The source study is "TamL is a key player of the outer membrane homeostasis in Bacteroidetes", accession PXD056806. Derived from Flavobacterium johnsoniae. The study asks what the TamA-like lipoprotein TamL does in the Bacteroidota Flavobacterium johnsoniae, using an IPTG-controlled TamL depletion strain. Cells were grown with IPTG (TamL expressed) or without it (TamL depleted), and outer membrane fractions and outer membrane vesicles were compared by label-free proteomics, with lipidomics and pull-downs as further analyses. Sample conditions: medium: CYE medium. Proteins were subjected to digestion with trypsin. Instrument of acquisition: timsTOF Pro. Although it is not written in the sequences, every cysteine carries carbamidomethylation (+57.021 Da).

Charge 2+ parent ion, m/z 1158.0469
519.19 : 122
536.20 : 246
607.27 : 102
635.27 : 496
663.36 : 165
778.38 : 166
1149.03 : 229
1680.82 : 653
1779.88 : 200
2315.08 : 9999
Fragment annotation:
| m/z | ion |
|---|---|
| 663.36 | y6 |
| 778.38 | y7 |
| 1680.82 | y15 |
| 1779.88 | y16 |
| 536.20 | b5 |
| 635.27 | b6 |
| 607.27 | a6 |
| 1149.03 | prec-H2O(2+) |
| 2315.08 | prec |
Shortlist:
1. DTFGDVPYTEALDIDGHPQPK (tentative)
Observed mass: 2314.079 Da